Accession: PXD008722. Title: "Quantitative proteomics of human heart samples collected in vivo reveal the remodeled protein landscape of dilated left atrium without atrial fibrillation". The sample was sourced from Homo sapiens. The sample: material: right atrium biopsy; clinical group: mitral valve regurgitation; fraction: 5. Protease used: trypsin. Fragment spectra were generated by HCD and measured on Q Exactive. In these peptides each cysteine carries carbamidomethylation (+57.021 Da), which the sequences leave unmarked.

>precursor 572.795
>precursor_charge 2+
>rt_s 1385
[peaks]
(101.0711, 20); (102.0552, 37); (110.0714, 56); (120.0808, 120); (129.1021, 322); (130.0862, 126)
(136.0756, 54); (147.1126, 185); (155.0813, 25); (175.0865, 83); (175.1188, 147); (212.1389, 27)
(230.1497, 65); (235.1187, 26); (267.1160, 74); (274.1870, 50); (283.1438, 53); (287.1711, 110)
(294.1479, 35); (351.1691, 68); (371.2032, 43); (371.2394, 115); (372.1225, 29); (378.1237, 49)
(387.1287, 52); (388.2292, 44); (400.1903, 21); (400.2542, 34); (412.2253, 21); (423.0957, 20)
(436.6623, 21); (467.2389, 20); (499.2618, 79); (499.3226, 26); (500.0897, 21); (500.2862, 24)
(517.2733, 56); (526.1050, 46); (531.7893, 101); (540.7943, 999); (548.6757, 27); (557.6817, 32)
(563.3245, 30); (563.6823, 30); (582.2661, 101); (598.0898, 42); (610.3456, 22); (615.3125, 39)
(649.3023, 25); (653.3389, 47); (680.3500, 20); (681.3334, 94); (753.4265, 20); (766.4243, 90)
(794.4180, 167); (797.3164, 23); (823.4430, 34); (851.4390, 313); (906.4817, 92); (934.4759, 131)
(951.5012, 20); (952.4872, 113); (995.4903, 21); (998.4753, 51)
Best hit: FYRDVLGM[+15.9949]K - very high, 99%
Mods: oxidation on M8
Elemental formula: C52H81N13O14S
Explained intensity: 67%
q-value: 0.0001
From protein: Glyoxalase domain-containing protein 4 (GLOD4, Q9HC38)
Stretches of unproven order: Y2-R3
Peak labels: immonium F (120.08) | y1-H2O (129.10) | y1-NH3 (130.09) | immonium Y (136.08) | y1 (147.11) | y2-CH4SO (230.15) | a2 (283.14) | y3-CH4SO (287.17) | y2 (294.15) | y3 (351.17) | int. RDV (371.20) | y4-CH4SO (400.25) | b3 (467.24) | y8++ (499.26) | y5-CH4SO (499.32) | parent-CH4SO++ (540.79) | y5 (563.32) | b4 (582.27) | a5 (653.34) | b5 (681.33) | a6 (766.42) | b6 (794.42) | a7 (823.44) | b7 (851.44) | b8-CH4SO (934.48) | b8 (998.48)